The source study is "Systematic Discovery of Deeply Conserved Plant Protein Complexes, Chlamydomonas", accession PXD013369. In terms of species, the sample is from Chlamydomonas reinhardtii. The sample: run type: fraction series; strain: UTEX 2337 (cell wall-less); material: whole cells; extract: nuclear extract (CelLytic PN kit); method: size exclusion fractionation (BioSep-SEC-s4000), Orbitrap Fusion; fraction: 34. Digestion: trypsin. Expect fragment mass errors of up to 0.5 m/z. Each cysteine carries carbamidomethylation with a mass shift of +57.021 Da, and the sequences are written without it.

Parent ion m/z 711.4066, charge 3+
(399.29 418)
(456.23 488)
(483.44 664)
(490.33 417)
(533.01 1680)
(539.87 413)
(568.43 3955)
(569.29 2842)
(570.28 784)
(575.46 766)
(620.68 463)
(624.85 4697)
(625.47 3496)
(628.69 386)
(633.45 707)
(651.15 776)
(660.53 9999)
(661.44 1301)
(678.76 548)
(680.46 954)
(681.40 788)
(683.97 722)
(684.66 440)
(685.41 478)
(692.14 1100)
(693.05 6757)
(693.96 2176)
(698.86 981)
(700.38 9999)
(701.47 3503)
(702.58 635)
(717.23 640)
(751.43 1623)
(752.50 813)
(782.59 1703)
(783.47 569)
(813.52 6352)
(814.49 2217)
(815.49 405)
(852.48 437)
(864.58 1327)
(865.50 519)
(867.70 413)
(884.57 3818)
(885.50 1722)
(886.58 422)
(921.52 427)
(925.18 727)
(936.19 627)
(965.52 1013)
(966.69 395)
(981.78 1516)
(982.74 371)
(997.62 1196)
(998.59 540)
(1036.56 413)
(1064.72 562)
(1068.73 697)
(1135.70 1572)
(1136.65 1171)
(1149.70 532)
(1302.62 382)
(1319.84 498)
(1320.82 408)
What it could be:
#1 AVIDGLPADIVALALPLDLDK [0.99]
Modifications: none
Elemental formula: C98H166N22O30
Theoretical neutral mass: 2131.2140 Da
Precursor mass error: -7.5 ppm
Explained intensity: 65%
Source protein: Chloroplast sulfate-binding protein (Sbp, Q6QJE0)
Observed mass: 2131.198 Da
Stretches of unproven order: A1-V2, P7-A8, P16-L17, D18-L19, D20-K21
Fragment annotation: 490.33 y4, 700.38 y6, 813.52 y7, 884.57 y8, 997.62 y9, 1068.73 y10, 698.86 y13(2+), 782.59 y15(2+), 867.70 y17(2+), 925.18 y18(2+), 981.78 y19(2+), 399.29 b4, 456.23 b5, 852.48 b9, 965.52 b10, 483.44 b10(2+), 1064.72 b11, 533.01 b11(2+), 1135.70 b12, 568.43 b12(2+), 624.85 b13(2+), 1319.84 b14, 660.53 b14(2+), 936.19 b19(2+), 1149.70 y11-18, 701.47 y6 iso1, 814.49 y7 iso1, 885.50 y8 iso1, 966.69 b10 iso1, 998.59 y9 iso1, 1136.65 b12 iso1, 1320.82 b14 iso1